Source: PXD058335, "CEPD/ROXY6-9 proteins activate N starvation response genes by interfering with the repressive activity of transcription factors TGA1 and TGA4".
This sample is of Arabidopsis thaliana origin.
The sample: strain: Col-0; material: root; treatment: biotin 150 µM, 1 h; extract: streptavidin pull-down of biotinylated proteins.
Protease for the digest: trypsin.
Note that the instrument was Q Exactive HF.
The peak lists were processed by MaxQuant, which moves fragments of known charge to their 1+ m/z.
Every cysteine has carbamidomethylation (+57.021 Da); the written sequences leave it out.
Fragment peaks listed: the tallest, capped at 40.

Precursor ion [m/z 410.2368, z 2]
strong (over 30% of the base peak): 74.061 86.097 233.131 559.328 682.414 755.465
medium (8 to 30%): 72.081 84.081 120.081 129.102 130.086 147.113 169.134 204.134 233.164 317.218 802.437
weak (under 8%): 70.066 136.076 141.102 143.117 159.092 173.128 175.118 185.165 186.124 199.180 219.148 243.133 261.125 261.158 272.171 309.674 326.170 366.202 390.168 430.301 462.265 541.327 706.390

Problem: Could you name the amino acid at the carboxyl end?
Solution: Lysine, i.e. K.

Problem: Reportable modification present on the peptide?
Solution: Yes. Modification list: oxidation on M1.

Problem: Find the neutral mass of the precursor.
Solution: The m/z less the proton mass (1.00728), all multiplied by 2, is 818.459 Da.

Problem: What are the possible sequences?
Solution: M(+15.99)IEILGK - very strong

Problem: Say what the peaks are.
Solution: [(84.081, "immonium K-NH3"), (86.097, "immonium L/I"), (129.102, "y_1-H2O"), (130.086, "y_1-NH3"), (147.113, "y_1"), (186.124, "y_2-H2O"), (204.134, "y_2"), (233.131, "a_2"), (261.125, "b_2"), (317.218, "y_3"), (326.170, "b_3-CH4SO"), (390.168, "b_3"), (430.301, "y_4"), (541.327, "y_5-H2O")]

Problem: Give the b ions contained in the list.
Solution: b2 and b3.